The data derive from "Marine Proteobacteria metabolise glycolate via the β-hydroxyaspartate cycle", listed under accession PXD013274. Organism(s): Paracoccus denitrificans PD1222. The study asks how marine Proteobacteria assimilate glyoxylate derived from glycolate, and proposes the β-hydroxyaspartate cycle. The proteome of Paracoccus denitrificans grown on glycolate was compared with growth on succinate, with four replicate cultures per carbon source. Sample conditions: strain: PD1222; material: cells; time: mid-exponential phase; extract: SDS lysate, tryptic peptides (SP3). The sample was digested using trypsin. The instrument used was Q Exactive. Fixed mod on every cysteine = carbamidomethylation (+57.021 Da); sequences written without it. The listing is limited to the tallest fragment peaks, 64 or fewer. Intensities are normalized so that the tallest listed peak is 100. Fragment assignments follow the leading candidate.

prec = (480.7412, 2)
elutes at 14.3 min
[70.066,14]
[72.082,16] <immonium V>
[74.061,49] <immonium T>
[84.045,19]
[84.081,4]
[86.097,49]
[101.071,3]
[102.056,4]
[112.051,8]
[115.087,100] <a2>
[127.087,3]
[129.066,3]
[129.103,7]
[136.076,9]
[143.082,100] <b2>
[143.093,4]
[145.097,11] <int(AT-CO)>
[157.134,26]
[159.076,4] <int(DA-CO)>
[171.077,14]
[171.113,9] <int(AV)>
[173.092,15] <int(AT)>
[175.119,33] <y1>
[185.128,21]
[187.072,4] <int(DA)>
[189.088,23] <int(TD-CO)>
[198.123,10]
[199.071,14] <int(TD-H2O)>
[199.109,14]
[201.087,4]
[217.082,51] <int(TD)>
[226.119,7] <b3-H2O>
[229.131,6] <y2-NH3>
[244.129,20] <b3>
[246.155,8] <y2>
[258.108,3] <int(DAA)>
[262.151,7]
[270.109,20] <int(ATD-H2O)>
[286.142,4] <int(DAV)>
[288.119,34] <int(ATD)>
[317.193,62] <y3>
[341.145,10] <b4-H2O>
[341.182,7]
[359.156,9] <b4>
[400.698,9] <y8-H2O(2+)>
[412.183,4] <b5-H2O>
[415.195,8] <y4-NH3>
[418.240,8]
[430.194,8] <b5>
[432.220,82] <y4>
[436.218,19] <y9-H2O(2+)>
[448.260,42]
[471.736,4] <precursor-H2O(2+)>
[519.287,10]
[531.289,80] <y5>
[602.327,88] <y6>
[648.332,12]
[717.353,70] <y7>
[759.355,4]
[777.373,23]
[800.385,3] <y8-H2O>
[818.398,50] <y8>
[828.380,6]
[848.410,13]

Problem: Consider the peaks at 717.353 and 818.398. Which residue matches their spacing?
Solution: Measured gap 101.045 versus residue mass 101.048: a match to threonine (T).

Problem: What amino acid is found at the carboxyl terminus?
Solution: Arginine (R)

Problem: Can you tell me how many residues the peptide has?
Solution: The peptide is 10 residues long.

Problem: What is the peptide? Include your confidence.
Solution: AATDAVDAAR
Match confidence: 99%